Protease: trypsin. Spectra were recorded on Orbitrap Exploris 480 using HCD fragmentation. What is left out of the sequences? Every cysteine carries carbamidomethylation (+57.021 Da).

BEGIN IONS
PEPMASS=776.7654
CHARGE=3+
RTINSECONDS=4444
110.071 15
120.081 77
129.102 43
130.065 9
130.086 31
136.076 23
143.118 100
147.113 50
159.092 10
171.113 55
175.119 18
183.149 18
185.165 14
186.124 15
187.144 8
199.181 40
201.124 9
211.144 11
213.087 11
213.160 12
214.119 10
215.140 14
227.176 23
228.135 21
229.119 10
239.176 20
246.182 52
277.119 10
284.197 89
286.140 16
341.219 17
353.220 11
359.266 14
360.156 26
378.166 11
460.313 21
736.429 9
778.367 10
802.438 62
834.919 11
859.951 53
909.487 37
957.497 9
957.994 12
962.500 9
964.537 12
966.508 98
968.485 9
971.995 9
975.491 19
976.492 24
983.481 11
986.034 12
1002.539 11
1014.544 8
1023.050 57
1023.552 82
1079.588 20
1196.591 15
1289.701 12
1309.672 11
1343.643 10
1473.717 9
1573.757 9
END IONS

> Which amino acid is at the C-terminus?
K, lysine.

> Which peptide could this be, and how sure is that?
GIILNVDGTRPIDEVFETIVK (secure)

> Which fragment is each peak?
143.12 a2 | 966.51 y17^2 | 284.20 b3 | 1023.55 y18^2 isotope | 120.08 immonium F | 802.44 y14^2 | 1023.05 y18^2 | 171.11 b2 | 859.95 y15^2 | 246.18 y2 | 147.11 y1 | 129.10 y1-H2O | 199.18 internal II-CO | 909.49 y16^2 | 130.09 y1-NH3 | 360.16 internal FET-H2O | 227.18 internal II | 228.14 internal LN | 460.31 y4 | 1079.59 y19^2 | 183.15 internal PI-CO | 341.22 internal ILN | 186.12 internal NV-CO | 185.17 internal IV-CO | 359.27 y3 | 215.14 internal TI | 1289.70 y11 | 213.16 internal IV | 964.54 y8 | 957.99 y17-NH3^2 | 378.17 internal FET | 211.14 internal PI | 277.12 internal FE | 214.12 internal NV | 229.12 internal ID | 957.50 y17-H2O^2 | 201.12 internal ID-CO | 736.43 y6 | 1014.54 y18-NH3^2 | 187.14 internal TI-CO